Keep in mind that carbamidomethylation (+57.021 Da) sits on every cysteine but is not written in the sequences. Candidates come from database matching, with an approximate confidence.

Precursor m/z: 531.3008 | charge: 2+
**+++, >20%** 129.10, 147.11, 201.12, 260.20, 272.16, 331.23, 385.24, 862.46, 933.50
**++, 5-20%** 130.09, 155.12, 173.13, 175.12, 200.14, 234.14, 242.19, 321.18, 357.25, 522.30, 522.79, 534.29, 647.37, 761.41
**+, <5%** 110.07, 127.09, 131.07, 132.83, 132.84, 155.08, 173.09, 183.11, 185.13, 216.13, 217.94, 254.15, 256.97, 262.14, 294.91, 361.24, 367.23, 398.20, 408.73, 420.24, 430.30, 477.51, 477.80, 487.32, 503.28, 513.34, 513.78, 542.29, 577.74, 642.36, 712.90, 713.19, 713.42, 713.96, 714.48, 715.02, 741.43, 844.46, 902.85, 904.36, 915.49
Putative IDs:
1. KATNINVSSK: high
Molecular formula: C44H80N14O16
Theoretical neutral mass: 1060.5877 Da
Explained intensity: 40%
Bonds covered: 9 of 9
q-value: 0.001
Protein: Malic enzyme (A0A0F7SWB5)
Precursor neutral mass: 1060.587 Da
Interpreted peaks: y1 +K 147.11, y2 +S 234.14, y3 +S 321.18, y4 +V 420.24, y5 +N 534.29, y6 +I 647.37, y7 +N 761.41, y8 +T 862.46, y9 +A 933.50, b2 +KA 200.14, b6 642.36, b7 +V 741.43, b9 +SS 915.49, y1-H2O 129.10, y1-NH3 130.09, y2-H2O 216.13, y8-H2O 844.46, b2-NH3 183.11, b4-NH3 398.20, prec-H2O++ 522.30, prec-NH3++ 522.79

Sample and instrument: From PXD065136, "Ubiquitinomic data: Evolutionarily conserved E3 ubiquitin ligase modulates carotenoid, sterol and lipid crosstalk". The material is from Phaffia rhodozyma. The peptides come from proteins digested with trypsin. MS instrument: Q Exactive HF-X | fragmentation: HCD.